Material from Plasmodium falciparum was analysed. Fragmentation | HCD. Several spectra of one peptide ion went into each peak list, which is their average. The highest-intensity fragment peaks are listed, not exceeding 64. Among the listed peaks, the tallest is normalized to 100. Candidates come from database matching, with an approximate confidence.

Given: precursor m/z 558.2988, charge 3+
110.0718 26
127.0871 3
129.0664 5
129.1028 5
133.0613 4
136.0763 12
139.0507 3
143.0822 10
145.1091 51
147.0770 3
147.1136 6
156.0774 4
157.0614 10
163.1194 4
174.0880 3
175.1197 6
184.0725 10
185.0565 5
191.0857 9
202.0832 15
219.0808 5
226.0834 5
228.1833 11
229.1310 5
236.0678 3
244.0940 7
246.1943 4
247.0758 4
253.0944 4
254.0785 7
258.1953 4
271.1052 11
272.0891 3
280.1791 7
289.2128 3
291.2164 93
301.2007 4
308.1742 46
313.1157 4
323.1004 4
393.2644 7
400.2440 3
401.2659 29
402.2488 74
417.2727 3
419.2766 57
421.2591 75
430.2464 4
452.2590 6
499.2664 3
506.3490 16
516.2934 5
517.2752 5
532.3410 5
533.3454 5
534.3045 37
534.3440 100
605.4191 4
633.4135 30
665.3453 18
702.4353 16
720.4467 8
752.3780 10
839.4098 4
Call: (+144.10)-YILVSNSSMDQK(+144.10), high, 99%
Theoretical neutral mass: 1671.8745 Da
Intensity explained: 80%
Backbone bonds with an ion: 11 of 11
Protein: Merozoite surface protein 1 (MSP1, Q8I0U8)
Protein positions: 816-827
Protein's organism: Plasmodium falciparum
Annotation:
291.2164 y1
419.2766 y2
534.3045 y3
665.3453 y4
752.3780 y5
839.4098 y6
308.1742 b1
421.2591 b2
534.3440 b3
633.4135 b4
720.4467 b5
401.2659 y2-H2O
402.2488 y2-NH3
516.2934 y3-H2O
517.2752 y3-NH3
702.4353 b5-H2O
280.1791 a1
393.2644 a2
506.3490 a3
605.4191 a4
174.0880 SN-CO internal
184.0725 SN-H2O internal
191.0857 SM-CO internal
202.0832 SN internal
219.0808 SM internal
244.0940 DQ internal
247.0758 MD internal
136.0763 Imm-Y
145.1091 tag ion